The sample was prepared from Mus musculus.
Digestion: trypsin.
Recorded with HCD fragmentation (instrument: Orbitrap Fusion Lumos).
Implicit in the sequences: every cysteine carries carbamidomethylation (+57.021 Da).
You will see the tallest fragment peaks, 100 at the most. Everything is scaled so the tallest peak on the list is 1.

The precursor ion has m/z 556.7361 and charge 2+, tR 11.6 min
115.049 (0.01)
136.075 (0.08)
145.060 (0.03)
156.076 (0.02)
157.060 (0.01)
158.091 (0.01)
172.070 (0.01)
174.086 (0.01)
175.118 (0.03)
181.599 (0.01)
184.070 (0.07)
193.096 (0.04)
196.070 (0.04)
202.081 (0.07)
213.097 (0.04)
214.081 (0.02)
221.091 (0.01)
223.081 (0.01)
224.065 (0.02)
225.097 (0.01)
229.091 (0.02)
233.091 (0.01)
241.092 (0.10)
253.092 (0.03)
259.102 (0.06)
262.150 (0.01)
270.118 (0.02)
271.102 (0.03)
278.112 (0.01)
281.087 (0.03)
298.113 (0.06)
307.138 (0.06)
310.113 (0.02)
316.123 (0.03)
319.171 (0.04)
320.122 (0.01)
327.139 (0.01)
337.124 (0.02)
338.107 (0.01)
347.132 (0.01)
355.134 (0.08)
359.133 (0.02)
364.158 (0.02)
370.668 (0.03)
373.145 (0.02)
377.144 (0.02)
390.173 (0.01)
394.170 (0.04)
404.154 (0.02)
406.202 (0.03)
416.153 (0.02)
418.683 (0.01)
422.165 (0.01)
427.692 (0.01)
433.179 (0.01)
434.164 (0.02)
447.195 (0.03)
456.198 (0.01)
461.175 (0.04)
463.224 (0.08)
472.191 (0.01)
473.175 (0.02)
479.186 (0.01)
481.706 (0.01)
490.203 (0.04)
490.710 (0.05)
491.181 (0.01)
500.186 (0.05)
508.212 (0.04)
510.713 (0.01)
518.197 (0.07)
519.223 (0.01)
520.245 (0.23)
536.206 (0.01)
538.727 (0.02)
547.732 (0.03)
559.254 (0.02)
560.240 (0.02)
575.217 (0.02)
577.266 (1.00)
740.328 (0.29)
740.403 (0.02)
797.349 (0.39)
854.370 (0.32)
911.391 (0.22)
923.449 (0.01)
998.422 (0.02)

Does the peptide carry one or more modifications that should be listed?
No, there is none to report.

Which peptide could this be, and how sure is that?
GGSGGGYGSGGGSR
Confidence in the match: 98%

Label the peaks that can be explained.
mz,ion
175.118,y1
262.150,y2
319.171,y3
520.245,y6
577.266,y7
740.328,y8
370.668,y8^2+
797.349,y9
854.370,y10
427.692,y10^2+
911.391,y11
456.198,y11^2+
998.422,y12
115.049,b2
202.081,b3
259.102,b4
316.123,b5
373.145,b6
536.206,b7
158.091,y1-NH3
559.254,y7-H2O
560.240,y7-NH3
390.173,y9-H2O^2+
418.683,y10-H2O^2+
447.195,y11-H2O^2+
490.710,y12-H2O^2+
519.223,y13-H2O^2+
184.070,b3-H2O
241.092,b4-H2O
298.113,b5-H2O
355.134,b6-H2O
518.197,b7-H2O
575.217,b8-H2O
174.086,a3
508.212,a7
547.732,precursor-H2O^2+
145.060,GS internal
172.070,GGG internal
193.096,GY-CO internal
221.091,GY internal
278.112,GGY internal
136.075,immonium Y